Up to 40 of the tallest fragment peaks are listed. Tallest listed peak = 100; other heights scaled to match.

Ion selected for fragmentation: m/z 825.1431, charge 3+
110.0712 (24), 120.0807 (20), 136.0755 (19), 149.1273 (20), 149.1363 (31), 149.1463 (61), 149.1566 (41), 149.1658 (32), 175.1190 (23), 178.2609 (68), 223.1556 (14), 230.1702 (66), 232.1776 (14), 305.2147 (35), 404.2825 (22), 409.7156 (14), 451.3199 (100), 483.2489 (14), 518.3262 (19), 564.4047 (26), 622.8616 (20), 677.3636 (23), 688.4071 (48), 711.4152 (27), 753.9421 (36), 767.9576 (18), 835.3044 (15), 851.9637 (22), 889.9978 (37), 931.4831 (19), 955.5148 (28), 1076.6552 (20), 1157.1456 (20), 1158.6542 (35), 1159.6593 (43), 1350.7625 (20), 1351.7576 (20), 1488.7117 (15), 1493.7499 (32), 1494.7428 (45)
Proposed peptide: (+304.21)-VNVK(+304.21)NEEIDEMIK(+304.21) (0.99)
Mods: a TMTpro tag on the N-terminus, a TMTpro tag on K4 and a TMTpro tag on K13; Elemental formula: C90[13C]21H188N20[15N]6O33S; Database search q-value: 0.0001; Measured neutral mass: 2472.407 Da
Fragment ions:
305.2147,intact tag
404.2825,b1
451.3199,y1
518.3262,b2
564.4047,y2
711.4152,b7^2+
767.9576,b8^2+
889.9978,b10^2+
955.5148,b11^2+

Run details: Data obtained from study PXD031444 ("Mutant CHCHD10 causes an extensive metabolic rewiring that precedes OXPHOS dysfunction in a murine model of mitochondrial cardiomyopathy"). The sample analysed here came from Mus musculus. Conditions of this sample: material: heart. The protease used was trypsin. Tandem mass spectra were obtained on Orbitrap Fusion Lumos by means of HCD fragmentation.